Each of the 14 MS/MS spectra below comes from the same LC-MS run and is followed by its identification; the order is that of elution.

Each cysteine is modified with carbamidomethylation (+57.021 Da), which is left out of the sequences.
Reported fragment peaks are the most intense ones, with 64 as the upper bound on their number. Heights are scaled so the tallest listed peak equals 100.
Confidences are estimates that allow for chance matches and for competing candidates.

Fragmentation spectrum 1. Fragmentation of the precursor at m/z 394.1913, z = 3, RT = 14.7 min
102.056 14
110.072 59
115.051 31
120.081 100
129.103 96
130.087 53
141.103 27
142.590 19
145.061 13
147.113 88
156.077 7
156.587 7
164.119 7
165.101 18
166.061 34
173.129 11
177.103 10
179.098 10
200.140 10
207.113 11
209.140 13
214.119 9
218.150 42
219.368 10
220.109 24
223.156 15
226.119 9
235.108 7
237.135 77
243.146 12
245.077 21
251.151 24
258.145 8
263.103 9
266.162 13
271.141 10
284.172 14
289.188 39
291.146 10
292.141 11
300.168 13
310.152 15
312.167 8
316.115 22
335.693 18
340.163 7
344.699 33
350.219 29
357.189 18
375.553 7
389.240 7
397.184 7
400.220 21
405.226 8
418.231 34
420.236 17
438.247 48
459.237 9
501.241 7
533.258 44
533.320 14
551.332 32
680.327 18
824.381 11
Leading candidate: NK[GG]GSFDEAAK, 99%
Backbone bonds with an ion: 7 of 9
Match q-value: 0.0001
From protein: Superkiller complex protein 3 (SKIC3, Q6PGP7)
Residues: 398-407
Species: Homo sapiens
Peaks accounted for: 120.081 = imm F, 129.103 = y1-H2O, 147.113 = y1, 130.087 = y1-NH3, 533.258 = y5, 218.150 = y2, 289.188 = y3, 418.231 = y4, 316.115 = internal DEA, 400.220 = y4-H2O, 357.189 = b2, 680.327 = y6, 102.056 = imm E, 824.381 = y8, 200.140 = y2-H2O, 179.098 = b2^2, 340.163 = b2-NH3, 501.241 = b4, 397.184 = b3-NH3

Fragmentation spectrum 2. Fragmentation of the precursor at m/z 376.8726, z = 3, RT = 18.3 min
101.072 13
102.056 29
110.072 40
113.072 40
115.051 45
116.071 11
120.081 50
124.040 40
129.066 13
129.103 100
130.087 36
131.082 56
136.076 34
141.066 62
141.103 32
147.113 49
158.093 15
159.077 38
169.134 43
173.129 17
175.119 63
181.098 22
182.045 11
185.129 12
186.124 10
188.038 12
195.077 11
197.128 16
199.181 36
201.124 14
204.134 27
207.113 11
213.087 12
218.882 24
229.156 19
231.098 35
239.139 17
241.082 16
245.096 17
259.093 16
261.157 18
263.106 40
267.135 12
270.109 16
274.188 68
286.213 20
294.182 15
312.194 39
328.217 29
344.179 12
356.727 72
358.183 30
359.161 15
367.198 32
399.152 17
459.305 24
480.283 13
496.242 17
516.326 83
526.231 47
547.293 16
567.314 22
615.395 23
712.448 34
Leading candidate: GTEEPVK[GG]VR, 99%
Backbone bonds with an ion: 6 of 8
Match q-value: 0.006
From protein: Filamin-C (FLNC, Q14315)
Residues: 518-526
Species: Homo sapiens
Peaks accounted for: 516.326 = y3, 356.727 = y5^2, 274.188 = y2, 175.119 = y1, 141.066 = b2-H2O, 131.082 = a2, 159.077 = b2, 712.448 = y5, 102.056 = imm E, 615.395 = y4, 399.152 = b4-H2O, 270.109 = b3-H2O, 158.093 = y1-NH3

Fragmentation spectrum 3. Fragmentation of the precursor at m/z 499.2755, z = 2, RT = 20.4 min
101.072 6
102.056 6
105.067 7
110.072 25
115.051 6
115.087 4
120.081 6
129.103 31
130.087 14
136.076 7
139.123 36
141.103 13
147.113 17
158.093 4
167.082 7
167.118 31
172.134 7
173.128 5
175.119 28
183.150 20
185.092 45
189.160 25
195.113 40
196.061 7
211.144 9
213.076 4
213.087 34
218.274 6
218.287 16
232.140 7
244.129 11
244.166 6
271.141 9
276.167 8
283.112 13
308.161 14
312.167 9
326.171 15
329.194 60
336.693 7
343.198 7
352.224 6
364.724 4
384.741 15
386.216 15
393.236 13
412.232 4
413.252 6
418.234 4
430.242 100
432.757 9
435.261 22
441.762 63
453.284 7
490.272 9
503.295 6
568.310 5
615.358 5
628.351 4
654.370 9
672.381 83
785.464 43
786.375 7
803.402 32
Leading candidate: DPLK[GG]TPGR, 99%
Backbone bonds with an ion: 7 of 7
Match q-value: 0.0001
From protein: Aladin (AAAS, Q9NRG9)
Residues: 53-60
Species: Homo sapiens
Peaks accounted for: 430.242 = y4, 672.381 = y5, 441.762 = y7^2, 329.194 = y3, 185.092 = a2, 785.464 = y6, 213.087 = b2, 175.119 = y1, 183.150 = internal PL-CO, 326.171 = b3, 308.161 = b3-H2O, 393.236 = y6^2, 490.272 = p-H2O^2, 312.167 = y3-NH3, 432.757 = y7-H2O^2, 654.370 = y5-H2O, 211.144 = internal PL, 336.693 = y5^2, 232.140 = y2, 453.284 = internal PLK[GG], 568.310 = b4, 158.093 = y1-NH3, 412.232 = y4-H2O

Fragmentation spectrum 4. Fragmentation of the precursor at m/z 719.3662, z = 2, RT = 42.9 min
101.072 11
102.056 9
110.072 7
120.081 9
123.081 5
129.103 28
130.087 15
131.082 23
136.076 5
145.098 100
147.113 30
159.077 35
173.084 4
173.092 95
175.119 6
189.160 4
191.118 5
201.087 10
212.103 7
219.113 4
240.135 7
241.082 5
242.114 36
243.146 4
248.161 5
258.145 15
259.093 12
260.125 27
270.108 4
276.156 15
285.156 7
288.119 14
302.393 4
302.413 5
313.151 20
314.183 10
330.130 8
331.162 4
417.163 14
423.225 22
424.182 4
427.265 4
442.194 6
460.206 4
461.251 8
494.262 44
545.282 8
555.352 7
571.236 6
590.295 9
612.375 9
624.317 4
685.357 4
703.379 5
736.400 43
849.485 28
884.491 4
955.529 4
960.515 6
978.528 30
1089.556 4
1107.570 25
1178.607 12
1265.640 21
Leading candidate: TASAEEIK[GG]AFEK, 99%
Backbone bonds with an ion: 10 of 11
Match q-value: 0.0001
From protein: Phospholipase A-2-activating protein (PLAA, Q9Y263)
Residues: 304-315
Species: Homo sapiens
Peaks accounted for: 145.098 = a2, 173.092 = b2, 494.262 = y4, 736.400 = y5, 242.114 = b3-H2O, 159.077 = internal AS, 147.113 = y1, 978.528 = y7, 849.485 = y6, 129.103 = y1-H2O, 260.125 = b3, 1107.570 = y8, 131.082 = internal AS-CO, 423.225 = y3, 1265.640 = y10, 313.151 = b4-H2O, 130.087 = y1-NH3, 276.156 = y2, 258.145 = y2-H2O, 288.119 = internal SAE, 417.163 = internal SAEE, 259.093 = internal EE, 1178.607 = y9, 314.183 = internal K[GG]A, 201.087 = internal AE, 120.081 = imm F, 590.295 = internal K[GG]AFE, 102.056 = imm E, 330.130 = internal AEE, 545.282 = y8-H2O^2, 461.251 = internal K[GG]AF, 571.236 = b6-H2O, 960.515 = y7-H2O, 442.194 = b5-H2O, 191.118 = internal AF-CO, 241.082 = internal EE-H2O, 270.108 = internal SAE-H2O, 624.317 = y10-H2O^2, 331.162 = b4, 1089.556 = y8-H2O, 460.206 = b5, 427.265 = internal IK[GG]A, 219.113 = internal AF

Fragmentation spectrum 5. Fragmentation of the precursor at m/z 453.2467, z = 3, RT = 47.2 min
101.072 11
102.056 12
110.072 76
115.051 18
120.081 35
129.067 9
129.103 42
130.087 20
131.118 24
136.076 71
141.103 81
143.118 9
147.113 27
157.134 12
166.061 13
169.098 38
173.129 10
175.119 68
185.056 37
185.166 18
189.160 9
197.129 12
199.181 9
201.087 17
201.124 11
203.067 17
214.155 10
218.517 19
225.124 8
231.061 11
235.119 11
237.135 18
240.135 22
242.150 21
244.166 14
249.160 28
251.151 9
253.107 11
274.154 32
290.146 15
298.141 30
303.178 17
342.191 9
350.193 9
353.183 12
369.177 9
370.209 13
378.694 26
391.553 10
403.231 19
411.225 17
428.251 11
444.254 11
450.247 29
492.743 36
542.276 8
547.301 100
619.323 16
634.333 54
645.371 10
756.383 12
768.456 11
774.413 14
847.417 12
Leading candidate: APAELK[GG]SPFQR, 99%
Backbone bonds with an ion: 8 of 10
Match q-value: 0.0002
From protein: Conserved oligomeric Golgi complex subunit 5 (COG5, Q9UP83)
Residues: 787-797
Species: Homo sapiens
Peaks accounted for: 547.301 = y4, 141.103 = a2, 175.119 = y1, 634.333 = y5, 169.098 = b2, 120.081 = imm F, 274.154 = y4^2, 298.141 = internal PAE, 450.247 = y3, 240.135 = b3, 303.178 = y2, 411.225 = internal PAEL, 102.056 = imm E, 101.072 = imm Q, 369.177 = b4

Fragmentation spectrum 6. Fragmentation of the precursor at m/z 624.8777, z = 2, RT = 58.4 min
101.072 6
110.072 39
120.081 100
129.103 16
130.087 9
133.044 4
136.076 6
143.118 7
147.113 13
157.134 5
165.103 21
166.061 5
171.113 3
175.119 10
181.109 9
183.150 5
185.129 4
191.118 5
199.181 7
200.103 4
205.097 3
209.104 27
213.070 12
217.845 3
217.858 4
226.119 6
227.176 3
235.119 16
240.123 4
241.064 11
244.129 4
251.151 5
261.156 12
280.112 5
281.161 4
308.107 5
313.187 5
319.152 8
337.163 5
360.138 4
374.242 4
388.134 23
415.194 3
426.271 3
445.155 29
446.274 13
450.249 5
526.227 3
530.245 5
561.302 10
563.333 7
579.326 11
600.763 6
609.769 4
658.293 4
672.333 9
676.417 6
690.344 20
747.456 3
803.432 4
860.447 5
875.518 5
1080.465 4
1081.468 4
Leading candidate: HAQLILAQINK, 99%
Backbone bonds with an ion: 9 of 10
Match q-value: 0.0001
From protein: Actin-binding protein IPP (IPP, Q9Y573)
Residues: 19-29
Species: Homo sapiens
Peaks accounted for: 110.072 = imm H, 209.104 = b2, 129.103 = y1-H2O, 147.113 = y1, 261.156 = y2, 130.087 = y1-NH3, 181.109 = a2, 319.152 = b3-H2O, 563.333 = b5, 101.072 = imm Q, 676.417 = b6, 875.518 = b8, 337.163 = b3, 450.249 = b4, 313.187 = internal AQL, 244.129 = y2-NH3, 374.242 = y3, 747.456 = b7, 426.271 = internal AQLI

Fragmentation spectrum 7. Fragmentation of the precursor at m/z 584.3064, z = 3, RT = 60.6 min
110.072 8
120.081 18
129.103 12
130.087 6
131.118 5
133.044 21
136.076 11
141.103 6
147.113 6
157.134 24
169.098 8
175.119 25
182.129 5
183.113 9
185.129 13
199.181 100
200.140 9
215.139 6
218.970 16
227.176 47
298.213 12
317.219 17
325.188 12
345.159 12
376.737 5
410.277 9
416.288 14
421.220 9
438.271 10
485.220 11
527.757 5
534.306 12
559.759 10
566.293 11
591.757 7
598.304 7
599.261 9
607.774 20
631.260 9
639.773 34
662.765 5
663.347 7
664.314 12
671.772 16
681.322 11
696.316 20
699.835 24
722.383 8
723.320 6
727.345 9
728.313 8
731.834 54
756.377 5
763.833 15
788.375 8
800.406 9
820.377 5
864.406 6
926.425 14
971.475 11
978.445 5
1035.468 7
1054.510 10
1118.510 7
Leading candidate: IEK[GG]NILSSADYVER, 90%
Backbone bonds with an ion: 4 of 13
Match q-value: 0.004
From protein: Syntaxin-4 (STX4, Q12846)
Residues: 241-254
Species: Homo sapiens
Peaks accounted for: 175.119 = y1, 926.425 = y8, 566.293 = y4, 681.322 = y5, 136.076 = imm Y, 215.139 = a2
Likely also present: ILALCM[Oxidation]GNHELYM[Oxidation]R (3+), giving 227.176 = b2, 298.213 = b3, 485.220 = y3, 598.304 = y4, 727.345 = y5, 864.406 = y6, 978.445 = y7, 1035.468 = y8

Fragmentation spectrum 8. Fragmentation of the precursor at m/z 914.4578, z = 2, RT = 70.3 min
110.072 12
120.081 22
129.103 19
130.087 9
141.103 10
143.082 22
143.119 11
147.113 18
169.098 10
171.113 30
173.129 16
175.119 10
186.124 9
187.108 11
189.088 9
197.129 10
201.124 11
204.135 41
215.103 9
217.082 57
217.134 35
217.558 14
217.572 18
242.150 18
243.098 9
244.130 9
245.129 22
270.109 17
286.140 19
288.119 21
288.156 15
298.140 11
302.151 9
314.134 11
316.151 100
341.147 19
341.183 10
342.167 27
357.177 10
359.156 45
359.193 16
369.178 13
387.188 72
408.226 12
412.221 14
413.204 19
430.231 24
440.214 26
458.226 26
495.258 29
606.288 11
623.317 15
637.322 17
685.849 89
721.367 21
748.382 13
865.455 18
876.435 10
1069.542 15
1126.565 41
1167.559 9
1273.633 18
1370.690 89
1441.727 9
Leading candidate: TDVAAPFGGFK[GG]QSGFGK, 99%
Backbone bonds with an ion: 13 of 16
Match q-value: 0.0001
From protein: Cytosolic 10-formyltetrahydrofolate dehydrogenase (ALDH1L1, O75891)
Residues: 866-882
Species: Homo sapiens
Peaks accounted for: 316.151 = b3, 685.849 = y12^2, 1370.690 = y12, 387.188 = b4, 217.082 = b2, 204.135 = y2, 1126.565 = y10, 217.134 = internal PF-CO, 171.113 = internal VA, 495.258 = y5, 458.226 = b5, 440.214 = b5-H2O, 430.231 = a5, 120.081 = imm F, 143.082 = internal AA, 245.129 = internal PF, 721.367 = y13^2, 286.140 = internal DVA, 129.103 = y1-H2O, 1273.633 = y11, 242.150 = internal VAA, 147.113 = y1, 865.455 = y7, 637.322 = y11^2, 359.193 = a4, 288.156 = a3, 623.317 = y6, 1069.542 = y9, 748.382 = internal PFGGFK[GG], 369.178 = b4-H2O, 408.226 = y4, 187.108 = y2-NH3, 298.140 = b3-H2O, 606.288 = y6-NH3, 143.119 = internal VA-CO, 141.103 = internal AP-CO, 357.177 = internal DVAA, 169.098 = internal AP, 302.151 = internal PFG, 1441.727 = y13, 189.088 = a2, 215.103 = internal DV, 130.087 = y1-NH3, 186.124 = y2-H2O

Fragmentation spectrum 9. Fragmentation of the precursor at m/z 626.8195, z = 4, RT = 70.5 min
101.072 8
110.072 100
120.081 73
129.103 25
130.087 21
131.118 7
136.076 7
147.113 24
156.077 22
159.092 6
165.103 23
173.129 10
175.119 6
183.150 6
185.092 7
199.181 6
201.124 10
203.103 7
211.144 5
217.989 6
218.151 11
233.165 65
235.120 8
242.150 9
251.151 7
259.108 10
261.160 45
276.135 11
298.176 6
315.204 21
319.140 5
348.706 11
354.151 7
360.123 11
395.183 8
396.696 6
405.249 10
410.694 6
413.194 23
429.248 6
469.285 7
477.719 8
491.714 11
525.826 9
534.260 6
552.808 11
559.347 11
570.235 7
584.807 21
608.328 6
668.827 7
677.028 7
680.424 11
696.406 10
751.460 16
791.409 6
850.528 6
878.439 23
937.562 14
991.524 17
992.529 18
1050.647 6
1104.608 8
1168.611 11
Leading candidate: FQHPSTM[Oxidation]HILQPM[Oxidation]DIHVELAK, 90%
Backbone bonds with an ion: 9 of 20
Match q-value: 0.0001
From protein: Intermembrane lipid transfer protein VPS13C (VPS13C, Q709C8)
Residues: 772-792
Species: Homo sapiens
Peaks accounted for: 110.072 = imm H, 120.081 = imm F, 129.103 = y1-H2O, 147.113 = y1, 413.194 = b3, 584.807 = y10^2, 130.087 = y1-NH3, 552.808 = y10-CH4SO^2, 348.706 = y6^2, 360.123 = internal PM[Oxidation]D, 218.151 = y2, 491.714 = b8^2, 559.347 = y5, 276.135 = b2, 1168.611 = y10, 405.249 = y7^2, 259.108 = b2-NH3, 201.124 = y2-NH3, 696.406 = y6, 242.150 = internal LQ, 1104.608 = y10-CH4SO, 395.183 = b3-H2O, 101.072 = imm Q, 235.120 = internal HP, 668.827 = b11^2, 251.151 = internal HI, 570.235 = internal PSTM[Oxidation]H, 185.092 = internal PS
Likely also present: TTISVAHLLAAR (2+), giving 175.119 = y1, 203.103 = b2, 680.424 = y6, 751.460 = y7, 850.528 = y8, 937.562 = y9, 1050.647 = y10

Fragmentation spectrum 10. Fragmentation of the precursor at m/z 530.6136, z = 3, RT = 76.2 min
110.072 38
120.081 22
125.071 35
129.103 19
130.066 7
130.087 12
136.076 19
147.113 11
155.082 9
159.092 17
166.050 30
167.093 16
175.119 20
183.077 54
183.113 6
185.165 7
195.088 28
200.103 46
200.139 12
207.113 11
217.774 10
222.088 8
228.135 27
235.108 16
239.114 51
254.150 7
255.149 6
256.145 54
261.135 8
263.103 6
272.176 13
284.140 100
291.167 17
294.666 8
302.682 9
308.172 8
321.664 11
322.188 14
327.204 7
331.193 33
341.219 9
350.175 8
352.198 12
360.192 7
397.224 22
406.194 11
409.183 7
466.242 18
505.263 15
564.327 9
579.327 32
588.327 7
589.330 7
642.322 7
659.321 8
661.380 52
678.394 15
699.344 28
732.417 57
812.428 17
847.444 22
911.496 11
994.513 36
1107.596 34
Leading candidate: AQPWLFDAPK[GG]FR, 99%
Backbone bonds with an ion: 9 of 11
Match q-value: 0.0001
From protein: Uridine diphosphate glucose pyrophosphatase NUDT22 (NUDT22, Q9BRQ3)
Residues: 51-62
Species: Homo sapiens
Peaks accounted for: 732.417 = y5, 183.077 = b2-NH3, 661.380 = y4, 200.103 = b2, 994.513 = y7, 1107.596 = y8, 331.193 = y4^2, 397.224 = internal PWL, 120.081 = imm F, 847.444 = y6, 175.119 = y1, 159.092 = imm W, 322.188 = y2, 564.327 = y3, 659.321 = internal PWLFD

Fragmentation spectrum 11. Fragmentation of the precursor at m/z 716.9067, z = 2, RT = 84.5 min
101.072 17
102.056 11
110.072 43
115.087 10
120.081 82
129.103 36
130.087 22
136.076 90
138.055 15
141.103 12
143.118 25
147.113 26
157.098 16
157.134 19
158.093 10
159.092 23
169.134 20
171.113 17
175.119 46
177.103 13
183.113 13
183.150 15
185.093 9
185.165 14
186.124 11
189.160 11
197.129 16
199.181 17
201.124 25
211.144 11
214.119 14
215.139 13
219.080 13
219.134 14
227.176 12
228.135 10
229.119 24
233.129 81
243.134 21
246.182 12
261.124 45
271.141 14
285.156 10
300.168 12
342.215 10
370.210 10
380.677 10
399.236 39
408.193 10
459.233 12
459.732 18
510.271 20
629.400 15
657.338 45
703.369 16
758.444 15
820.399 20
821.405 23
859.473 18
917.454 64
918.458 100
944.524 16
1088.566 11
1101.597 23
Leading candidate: GK[GG]VPVTYLELLS, 90%
Backbone bonds with an ion: 5 of 11
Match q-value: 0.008
From protein: Endophilin-B2 (SH3GLB2, Q9NR46)
Residues: 384-395
Species: Homo sapiens
Peaks accounted for: 136.076 = imm Y, 399.236 = b3, 201.124 = y2-H2O, 1101.597 = b9, 859.473 = b7, 219.134 = y2, 300.168 = b2, 102.056 = imm E

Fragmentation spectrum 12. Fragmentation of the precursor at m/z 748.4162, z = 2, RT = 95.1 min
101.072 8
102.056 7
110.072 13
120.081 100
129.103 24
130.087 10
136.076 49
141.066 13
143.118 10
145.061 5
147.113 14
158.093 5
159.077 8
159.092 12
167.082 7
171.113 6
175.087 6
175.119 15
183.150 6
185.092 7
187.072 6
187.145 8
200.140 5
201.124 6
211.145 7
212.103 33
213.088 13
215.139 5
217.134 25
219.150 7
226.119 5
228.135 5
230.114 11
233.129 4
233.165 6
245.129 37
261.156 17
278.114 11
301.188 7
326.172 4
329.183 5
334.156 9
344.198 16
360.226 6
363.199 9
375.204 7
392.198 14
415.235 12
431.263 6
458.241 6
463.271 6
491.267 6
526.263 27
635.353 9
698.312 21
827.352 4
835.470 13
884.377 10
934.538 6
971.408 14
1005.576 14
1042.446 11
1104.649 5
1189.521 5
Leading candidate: FPFVAVSIGFAVNK, 90%
Backbone bonds with an ion: 10 of 13
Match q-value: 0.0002
From protein: Inositol monophosphatase 1 (IMPA1, P29218)
Residues: 102-115
Species: Homo sapiens
Peaks accounted for: 120.081 = imm F, 245.129 = b2, 217.134 = a2, 129.103 = y1-H2O, 261.156 = y2, 344.198 = internal PFV, 392.198 = b3, 1005.576 = y10, 147.113 = y1, 835.470 = y8, 415.235 = internal PFVA, 130.087 = y1-NH3, 635.353 = y6, 375.204 = internal GFAV, 431.263 = y4, 934.538 = y9, 360.226 = y3, 463.271 = a4, 491.267 = b4, 1104.649 = y11

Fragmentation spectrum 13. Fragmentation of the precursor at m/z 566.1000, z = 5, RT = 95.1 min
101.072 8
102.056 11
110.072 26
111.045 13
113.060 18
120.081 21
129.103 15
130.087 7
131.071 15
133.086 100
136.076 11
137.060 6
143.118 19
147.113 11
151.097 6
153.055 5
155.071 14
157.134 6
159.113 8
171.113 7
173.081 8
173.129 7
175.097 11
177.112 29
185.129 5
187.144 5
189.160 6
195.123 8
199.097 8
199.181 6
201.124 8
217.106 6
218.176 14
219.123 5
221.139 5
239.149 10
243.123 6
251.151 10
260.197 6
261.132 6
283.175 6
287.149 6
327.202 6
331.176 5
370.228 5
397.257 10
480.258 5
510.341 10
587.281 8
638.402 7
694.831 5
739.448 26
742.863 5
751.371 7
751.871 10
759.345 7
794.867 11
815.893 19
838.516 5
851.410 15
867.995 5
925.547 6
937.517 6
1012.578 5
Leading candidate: LGDEHELLEHLTNEALSSVTQLHLK, 99%
Backbone bonds with an ion: 14 of 24
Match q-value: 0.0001
From protein: Leucine-rich repeat-containing protein 42 (LRRC42, Q9Y546)
Residues: 185-209
Species: Homo sapiens
Peaks accounted for: 739.448 = y6, 110.072 = imm H, 143.118 = a2, 815.893 = b14^2, 129.103 = y1-H2O, 851.410 = b15^2, 102.056 = imm E, 147.113 = y1, 751.871 = b13^2 iso1, 510.341 = y4, 397.257 = y3, 101.072 = imm Q, 587.281 = b10^2, 171.113 = b2, 751.371 = b13^2, 130.087 = y1-NH3, 638.402 = y5, 260.197 = y2, 925.547 = y8, 370.228 = y6^2, 480.258 = internal TQLH, 838.516 = y7, 1012.578 = y9, 742.863 = b13-NH3^2

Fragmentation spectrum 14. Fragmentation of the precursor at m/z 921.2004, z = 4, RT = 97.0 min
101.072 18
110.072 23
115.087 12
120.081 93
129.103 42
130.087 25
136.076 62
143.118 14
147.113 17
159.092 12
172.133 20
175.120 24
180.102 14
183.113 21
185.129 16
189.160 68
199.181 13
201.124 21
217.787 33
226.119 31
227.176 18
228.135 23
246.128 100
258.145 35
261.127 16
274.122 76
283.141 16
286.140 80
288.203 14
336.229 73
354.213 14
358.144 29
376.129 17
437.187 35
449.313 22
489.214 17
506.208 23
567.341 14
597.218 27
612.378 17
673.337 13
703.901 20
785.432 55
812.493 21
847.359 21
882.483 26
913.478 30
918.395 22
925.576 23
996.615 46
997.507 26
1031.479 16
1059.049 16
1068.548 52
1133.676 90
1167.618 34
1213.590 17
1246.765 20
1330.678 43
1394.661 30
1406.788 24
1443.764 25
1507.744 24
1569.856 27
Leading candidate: DGIFSESTFNSPQGVAIM[Oxidation]NNIIYVADTENHLIR, 90%
Backbone bonds with an ion: 9 of 32
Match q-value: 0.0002
From protein: NHL repeat-containing protein 2 (NHLRC2, Q8NBF2)
Residues: 270-302
Species: Homo sapiens
Peaks accounted for: 120.081 = imm F, 286.140 = b3, 136.076 = imm Y, 1068.548 = y9, 1330.678 = y11, 258.145 = a3, 1167.618 = y10, 997.507 = y8, 882.483 = y7, 1443.764 = y12, 175.120 = y1, 228.135 = internal GVA, 110.072 = imm H, 101.072 = imm Q, 489.214 = internal IM[Oxidation]NN, 376.129 = internal M[Oxidation]NN, 283.141 = internal PQG, 288.203 = y2

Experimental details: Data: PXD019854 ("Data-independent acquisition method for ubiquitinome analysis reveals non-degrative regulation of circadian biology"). The sample is from Homo sapiens. Sample details: strain: U2OS; material: cells; treatment: MG132 (proteasome inhibitor); dose: 10 µM; time: 4 h; medium: DMEM with 10% fetal bovine serum; extract: diGly (K-ε-GG) antibody enrichment; fraction: pool P1. Proteolytic enzyme: trypsin. MS instrument: Q Exactive | fragmentation: HCD.